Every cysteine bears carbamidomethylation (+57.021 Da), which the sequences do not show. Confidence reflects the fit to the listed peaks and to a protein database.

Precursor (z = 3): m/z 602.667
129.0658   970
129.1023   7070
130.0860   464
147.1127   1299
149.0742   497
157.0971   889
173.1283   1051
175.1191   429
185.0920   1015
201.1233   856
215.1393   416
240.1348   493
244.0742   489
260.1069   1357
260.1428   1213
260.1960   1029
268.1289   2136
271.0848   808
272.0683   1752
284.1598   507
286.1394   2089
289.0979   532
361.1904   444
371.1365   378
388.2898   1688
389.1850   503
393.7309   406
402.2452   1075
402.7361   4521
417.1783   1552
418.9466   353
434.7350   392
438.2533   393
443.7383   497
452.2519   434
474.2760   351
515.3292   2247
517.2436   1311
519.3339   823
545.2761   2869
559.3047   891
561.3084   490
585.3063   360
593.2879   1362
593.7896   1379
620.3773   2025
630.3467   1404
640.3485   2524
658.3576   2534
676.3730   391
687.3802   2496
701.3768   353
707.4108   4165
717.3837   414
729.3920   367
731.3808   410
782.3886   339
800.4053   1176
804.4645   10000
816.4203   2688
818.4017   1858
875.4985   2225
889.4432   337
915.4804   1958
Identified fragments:
m/z 129.1023: y1-18
m/z 130.0860: y1-17
m/z 147.1127: y1
m/z 260.1069: b2
m/z 260.1960: y2
m/z 268.1289: internal PST-18
m/z 286.1394: internal PST
m/z 361.1904: internal TMK
m/z 388.2898: y3
m/z 393.7309: y7-18(2+)
m/z 402.7361: y7(2+)
m/z 417.1783: internal PSTM
m/z 438.2533: y8(2+)
m/z 474.2760: internal TMKI
m/z 517.2436: b4
m/z 519.3339: y4
m/z 545.2761: internal PSTMK
m/z 620.3773: y5
m/z 658.3576: internal PSTMKI
m/z 701.3768: y13-17(2+)
m/z 707.4108: y6
m/z 731.3808: b6
m/z 800.4053: b7-18
m/z 804.4645: y7
m/z 818.4017: b7
m/z 875.4985: y8
Peptide candidates:
* MQKEITSLAPSTMKIK [near certain]
Measured neutral mass: 1804.979 Da; Order taken from the database: M1-Q2, K3-E4, I5-T6

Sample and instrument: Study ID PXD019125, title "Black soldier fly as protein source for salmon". Sample organism: Salmo salar. Conditions of this sample: material: skin mucus; time: 7 weeks of feeding. Protease used: trypsin. Spectra from Q Exactive, fragmentation method HCD.